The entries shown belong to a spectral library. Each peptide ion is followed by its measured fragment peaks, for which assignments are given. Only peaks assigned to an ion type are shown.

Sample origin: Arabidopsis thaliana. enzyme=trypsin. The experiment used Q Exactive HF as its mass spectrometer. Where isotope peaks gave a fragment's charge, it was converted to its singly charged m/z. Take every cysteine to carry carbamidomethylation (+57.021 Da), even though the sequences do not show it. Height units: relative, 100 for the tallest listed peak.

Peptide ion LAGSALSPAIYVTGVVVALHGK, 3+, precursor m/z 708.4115
157.134: 43 <a2>, 169.097: 15 <internal-PA>, 173.129: 20 <internal-LS-CO>, 185.128: 42 <b2>
198.087: 13 <internal-AGS-H2O>, 201.123: 19 <internal-LS>, 204.135: 9 <y2>, 216.098: 11 <internal-AGS>
235.144: 6 <internal-YV-CO>, 242.150: 13 <b3>, 256.129: 19 <internal-SPA>, 263.139: 12 <internal-YV>
282.180: 16 <internal-PAI>, 287.135: 9 <internal-AGSA>, 301.189: 8 <a4>, 311.171: 9 <b4-H2O>
329.182: 14 <b4>, 341.188: 30 <y3>, 369.213: 17 <internal-ALSP>, 372.226: 13 <a5>
382.209: 14 <b5-H2O>, 400.219: 20 <b5>, 445.244: 14 <internal-PAIY>, 454.277: 14 <y4>
513.302: 6 <b6>, 525.313: 30 <y5>, 582.325: 9 <b7-H2O>, 600.338: 10 <b7>
624.383: 35 <y6>, 645.366: 6 <internal-PAIYVT>, 723.456: 43 <y7>, 750.410: 6 <b9-H2O>
762.459: 42 <y15²⁺>, 768.430: 26 <b9>, 805.970: 18 <y16²⁺>, 822.526: 13 <y8>
879.544: 64 <y9>, 881.506: 37 <b10>, 980.590: 100 <y10>, 1044.578: 16 <b11>
1079.658: 49 <y11>, 1242.720: 76 <y12>, 1355.808: 8 <y13>, 1523.899: 19 <y15>
Probability: 99%

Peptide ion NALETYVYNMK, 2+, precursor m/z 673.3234
101.108: 5 <imm(K)>, 129.102: 22 <y1-H2O>, 130.087: 7 <y1-NH3>, 136.076: 17 <imm(Y)>
147.113: 15 <y1>, 158.092: 94 <a2>, 169.061: 5 <b2-NH3>, 186.087: 100 <b2>
278.153: 13 <y2>, 281.161: 12 <b3-H2O>, 282.143: 18 <b3-NH3>, 299.171: 82 <b3>
344.179: 6 <internal-LET>, 364.184: 7 <internal-TYV>, 375.169: 10 <y3-NH3>, 376.151: 6 <internal-ETY-H2O>
377.181: 8 <internal-VYN>, 392.195: 31 <y3>, 394.160: 9 <internal-ETY>, 428.213: 10 <b4>
493.227: 9 <internal-ETYV>, 538.233: 8 <y4-NH3>, 555.259: 53 <y4>, 654.330: 36 <y5>
817.390: 33 <y6>, 918.439: 73 <y7>, 1029.466: 22 <y8-H2O>, 1047.481: 83 <y8>
1142.552: 6 <y9-H2O>, 1160.566: 49 <y9>
Probability: 99%